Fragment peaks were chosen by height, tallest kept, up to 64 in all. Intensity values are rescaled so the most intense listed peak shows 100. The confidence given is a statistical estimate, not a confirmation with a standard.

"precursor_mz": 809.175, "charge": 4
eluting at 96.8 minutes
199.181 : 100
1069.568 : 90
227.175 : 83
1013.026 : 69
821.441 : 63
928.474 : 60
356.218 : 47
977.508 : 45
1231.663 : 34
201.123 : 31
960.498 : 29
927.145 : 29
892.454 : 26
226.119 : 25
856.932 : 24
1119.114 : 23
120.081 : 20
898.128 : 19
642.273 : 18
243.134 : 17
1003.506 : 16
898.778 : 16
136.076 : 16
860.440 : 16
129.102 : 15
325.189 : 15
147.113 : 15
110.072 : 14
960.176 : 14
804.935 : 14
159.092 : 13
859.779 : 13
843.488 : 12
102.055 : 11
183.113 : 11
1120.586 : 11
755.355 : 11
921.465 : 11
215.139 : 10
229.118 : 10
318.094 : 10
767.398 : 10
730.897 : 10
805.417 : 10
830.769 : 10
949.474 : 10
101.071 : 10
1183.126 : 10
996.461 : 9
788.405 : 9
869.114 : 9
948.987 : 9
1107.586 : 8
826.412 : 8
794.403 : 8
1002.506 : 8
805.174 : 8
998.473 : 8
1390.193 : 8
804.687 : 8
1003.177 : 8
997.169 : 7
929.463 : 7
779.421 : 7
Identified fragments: 147.113 = y1, 730.897 = y12++, 788.405 = y13++, 856.932 = y14++, 892.454 = y15++, 977.508 = y17++, 1013.026 = y18++, 1069.568 = y19++, 1119.114 = y20++, 1183.126 = y21++, 1231.663 = y22++, 821.441 = y22+++, 859.779 = y23+++, 898.128 = y24+++, 1390.193 = y25++, 927.145 = y25+++, 960.176 = y26+++, 1003.177 = y27+++, 227.175 = b2, 356.218 = b3, 826.412 = b23+++, 129.102 = y1-H2O, 928.474 = b18-NH3++, 199.181 = a2, 201.123 = internal-EV-CO, 215.139 = internal-LE-CO, 226.119 = internal-PQ, 229.118 = internal-EV, 243.134 = internal-LE, 318.094 = internal-SDD, 325.189 = internal-PQV, 101.071 = imm. Q, 102.055 = imm. E, 110.072 = imm. H, 136.076 = imm. Y, 1003.506 = y27+++ 13C
Candidates, best first:
* LLEVSDDPQVLAVAAHDVGEYVRHYPRGK: very high
Modifications: none; Calculated mass: 3232.6629 Da; Bonds covered: 17 of 28; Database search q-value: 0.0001; Protein's organism: Mus musculus

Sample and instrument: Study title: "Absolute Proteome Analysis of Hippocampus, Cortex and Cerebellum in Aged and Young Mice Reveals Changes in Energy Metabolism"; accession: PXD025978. organism=Mus musculus. Recorded for this sample: strain: C57BL/10J; extract: SDS lysate, MED FASP LysC and trypsin digest. Cleavage enzyme: trypsin. The peptide ions were fragmented by HCD; the mass spectrometer was Q Exactive HF.